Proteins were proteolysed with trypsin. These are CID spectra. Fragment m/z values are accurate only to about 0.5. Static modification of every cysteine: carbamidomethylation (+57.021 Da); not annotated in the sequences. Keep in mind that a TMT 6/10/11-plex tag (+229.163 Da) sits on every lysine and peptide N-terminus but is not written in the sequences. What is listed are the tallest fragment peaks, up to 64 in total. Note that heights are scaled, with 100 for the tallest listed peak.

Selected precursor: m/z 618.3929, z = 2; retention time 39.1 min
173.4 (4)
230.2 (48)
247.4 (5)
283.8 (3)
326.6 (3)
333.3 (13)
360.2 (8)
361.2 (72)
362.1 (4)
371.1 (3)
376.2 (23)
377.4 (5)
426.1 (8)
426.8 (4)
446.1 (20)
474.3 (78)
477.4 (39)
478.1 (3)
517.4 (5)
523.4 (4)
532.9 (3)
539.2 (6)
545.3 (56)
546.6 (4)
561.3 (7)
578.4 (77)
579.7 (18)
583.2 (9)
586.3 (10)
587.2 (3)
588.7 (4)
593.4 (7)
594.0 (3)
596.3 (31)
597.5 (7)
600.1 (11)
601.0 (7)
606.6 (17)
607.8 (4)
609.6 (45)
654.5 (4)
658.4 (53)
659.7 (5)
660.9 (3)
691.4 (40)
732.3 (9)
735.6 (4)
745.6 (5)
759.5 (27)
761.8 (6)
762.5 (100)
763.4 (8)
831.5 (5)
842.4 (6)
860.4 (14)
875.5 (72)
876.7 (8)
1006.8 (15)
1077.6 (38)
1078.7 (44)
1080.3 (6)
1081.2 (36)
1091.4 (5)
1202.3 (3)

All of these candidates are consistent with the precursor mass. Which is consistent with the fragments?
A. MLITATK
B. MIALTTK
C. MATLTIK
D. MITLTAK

B, i.e. MIALTTK. How many b and y ions match? 9 for A, 12 for B, 5 for C and 6 for D.

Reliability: almost certain, 99%
Fragment assignments: a1 333.3, b1 361.2, b1 iso1 362.1, y1 376.2, a2 446.1, b2 474.3, y2 477.4, a3 517.4, b3 545.3, y3-NH3 561.3, y3 578.4, p-H2O++ 609.6, b4 658.4, y4 691.4, b5 759.5, y5 762.5, y5 iso1 763.4, b6-H2O 842.4, b6 860.4, y6 875.5